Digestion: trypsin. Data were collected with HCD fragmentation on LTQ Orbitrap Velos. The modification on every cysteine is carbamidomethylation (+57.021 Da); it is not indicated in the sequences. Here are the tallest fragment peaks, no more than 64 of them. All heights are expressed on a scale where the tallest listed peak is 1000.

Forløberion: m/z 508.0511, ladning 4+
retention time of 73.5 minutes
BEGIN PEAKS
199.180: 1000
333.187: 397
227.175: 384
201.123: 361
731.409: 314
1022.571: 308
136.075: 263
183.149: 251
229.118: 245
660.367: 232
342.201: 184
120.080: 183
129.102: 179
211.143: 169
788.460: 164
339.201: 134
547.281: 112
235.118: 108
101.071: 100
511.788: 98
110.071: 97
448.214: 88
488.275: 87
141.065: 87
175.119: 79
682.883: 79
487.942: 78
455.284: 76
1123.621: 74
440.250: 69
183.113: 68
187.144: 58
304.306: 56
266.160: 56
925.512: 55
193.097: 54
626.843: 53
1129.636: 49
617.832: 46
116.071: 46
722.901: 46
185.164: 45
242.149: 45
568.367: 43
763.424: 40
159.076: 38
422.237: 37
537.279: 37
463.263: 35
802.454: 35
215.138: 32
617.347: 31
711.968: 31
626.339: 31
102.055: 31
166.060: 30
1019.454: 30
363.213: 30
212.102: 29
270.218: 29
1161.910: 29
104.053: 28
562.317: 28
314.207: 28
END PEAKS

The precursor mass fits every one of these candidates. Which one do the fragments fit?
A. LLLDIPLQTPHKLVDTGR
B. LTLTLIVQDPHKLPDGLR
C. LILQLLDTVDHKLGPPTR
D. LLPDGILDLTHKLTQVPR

Selected: A, LLLDIPLQTPHKLVDTGR. Ion types: b and y; matched: 19 for A, 3 for B, 2 for C and 2 for D.

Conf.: confident, 99%
Labelled peaks: 175.12 -> y1, 333.19 -> y3, 448.21 -> y4, 547.28 -> y5, 660.37 -> y6, 788.46 -> y7, 925.51 -> y8, 463.26 -> y8²⁺, 1022.57 -> y9, 511.79 -> y9²⁺, 1123.62 -> y10, 562.32 -> y10²⁺, 626.34 -> y11²⁺, 682.88 -> y12²⁺, 731.41 -> y13²⁺, 487.94 -> y13³⁺, 227.18 -> b2, 455.28 -> b4, 568.37 -> b5, 617.83 -> y11-NH3²⁺, 722.90 -> y13-NH3²⁺, 199.18 -> a2, 141.07 -> internal TG-H2O, 159.08 -> internal TG, 183.15 -> internal IP-CO, 201.12 -> internal LD-CO, 211.14 -> internal IP, 229.12 -> internal LD, 235.12 -> internal PH, 242.15 -> internal LQ, 266.16 -> internal HK, 339.20 -> internal PLQ, 342.20 -> internal LLD, 363.21 -> internal PHK, 440.25 -> internal PLQT, 101.07 -> imm Q, 110.07 -> imm H, 488.28 -> y13³⁺+i